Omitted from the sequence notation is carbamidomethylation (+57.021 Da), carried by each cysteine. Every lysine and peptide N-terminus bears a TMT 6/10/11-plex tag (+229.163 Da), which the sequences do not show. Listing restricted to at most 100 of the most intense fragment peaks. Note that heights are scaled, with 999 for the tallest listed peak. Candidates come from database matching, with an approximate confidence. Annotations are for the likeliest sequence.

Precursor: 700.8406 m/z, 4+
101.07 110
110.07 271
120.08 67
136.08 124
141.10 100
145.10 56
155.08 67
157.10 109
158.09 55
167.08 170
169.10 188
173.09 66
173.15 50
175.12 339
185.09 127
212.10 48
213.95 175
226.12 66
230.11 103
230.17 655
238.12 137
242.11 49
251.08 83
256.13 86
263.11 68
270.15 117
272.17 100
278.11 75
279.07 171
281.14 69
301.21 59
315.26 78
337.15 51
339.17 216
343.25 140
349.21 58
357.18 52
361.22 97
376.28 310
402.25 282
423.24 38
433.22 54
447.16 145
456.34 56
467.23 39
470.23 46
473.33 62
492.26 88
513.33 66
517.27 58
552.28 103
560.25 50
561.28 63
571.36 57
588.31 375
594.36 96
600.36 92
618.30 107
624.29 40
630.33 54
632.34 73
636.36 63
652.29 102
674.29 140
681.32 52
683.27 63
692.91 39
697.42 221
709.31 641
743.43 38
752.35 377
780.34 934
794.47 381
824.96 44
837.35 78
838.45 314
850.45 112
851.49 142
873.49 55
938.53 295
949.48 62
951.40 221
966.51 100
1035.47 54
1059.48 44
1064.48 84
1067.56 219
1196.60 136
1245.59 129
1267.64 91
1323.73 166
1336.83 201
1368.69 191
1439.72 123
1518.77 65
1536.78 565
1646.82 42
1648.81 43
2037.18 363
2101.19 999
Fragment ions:
y1: 175.12
y3: 402.25
y4: 517.27
y5: 588.31
y7: 838.45
y8: 966.51
y9: 1067.56
y10: 1196.60
y11: 1267.64
y12: 1368.69
y13: 1439.72
y14: 1536.78
b2: 492.26
b3: 652.29
b4: 709.31
b5: 780.34
b8: 1035.47
y1-NH3: 158.09
y8-NH3: 949.48
y14-H2O: 1518.77
y15-H2O: 1646.82
a3: 624.29
a5: 752.35
internal GAP: 226.12
internal APS-H2O: 238.12
internal APS: 256.13
internal PAT: 270.15
internal PSAT: 357.18
internal PATAE: 470.23
immonium Q: 101.07
immonium H: 110.07
cleaved tag: 230.17
Peptide candidates: {"MMCGAPSATQPATAETQHIADQVR": "almost certain"}
Molecular formula: C112[13C]4H191N34[15N]O39S3
Matched intensity: 45%
Protein: Cystatin-B (CSTB, P04080)
Species: Homo sapiens
Neutral mass: 2799.333 Da

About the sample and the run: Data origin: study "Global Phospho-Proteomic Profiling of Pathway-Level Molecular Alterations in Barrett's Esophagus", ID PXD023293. Sample origin: Homo sapiens. Sample conditions: material: esophageal biopsy; multiplexed: Barrett's esophagus, paired adjacent normal and non-Barrett's control biopsies. Peptides were generated by digestion with trypsin. Instrument used: Q Exactive HF-X. Charge deconvolution was applied to those fragments whose charge was readable.